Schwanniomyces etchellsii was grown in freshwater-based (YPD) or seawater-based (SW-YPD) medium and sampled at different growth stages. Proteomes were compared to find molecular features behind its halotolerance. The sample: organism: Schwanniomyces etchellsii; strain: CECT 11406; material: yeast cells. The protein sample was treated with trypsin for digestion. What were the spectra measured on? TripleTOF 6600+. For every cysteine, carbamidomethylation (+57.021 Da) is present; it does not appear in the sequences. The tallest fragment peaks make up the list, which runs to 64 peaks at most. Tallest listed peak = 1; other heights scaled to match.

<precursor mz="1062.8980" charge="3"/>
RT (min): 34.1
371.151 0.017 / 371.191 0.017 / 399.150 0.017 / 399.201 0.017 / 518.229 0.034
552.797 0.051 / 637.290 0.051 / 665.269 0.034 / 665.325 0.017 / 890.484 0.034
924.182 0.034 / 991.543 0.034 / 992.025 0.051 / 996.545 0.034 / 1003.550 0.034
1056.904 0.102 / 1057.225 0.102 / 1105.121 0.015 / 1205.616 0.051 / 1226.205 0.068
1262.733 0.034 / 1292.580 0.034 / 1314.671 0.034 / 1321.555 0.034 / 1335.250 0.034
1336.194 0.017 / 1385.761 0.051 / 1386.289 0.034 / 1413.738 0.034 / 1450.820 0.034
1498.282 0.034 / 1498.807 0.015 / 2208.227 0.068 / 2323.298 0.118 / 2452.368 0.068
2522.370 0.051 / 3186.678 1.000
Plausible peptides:
1) EASETFAKDLLPTLLQLPDRNTAPVYQR	0.90
PTMs: none; Molecular formula: C142H228N38O45; Mass error: +0.0 ppm; Intensity explained: 73%; Bonds covered: 8 of 27; Precursor neutral mass: 3185.672 Da
Fragment matches:
m/z 3186.678: parent
m/z 2323.298: y20
m/z 1056.904: parent-H2O+++
m/z 1057.225: parent-NH3+++
m/z 1226.205: y21++
m/z 2208.227: y19
m/z 552.797: y9++
m/z 1205.616: b11
m/z 1385.761: y24++
m/z 2522.370: y22
m/z 665.269: b6
m/z 991.543: y17++
m/z 1335.250: y23++
m/z 1498.282: b27-NH3++
m/z 399.150: b4-H2O
m/z 1498.807: b14-H2O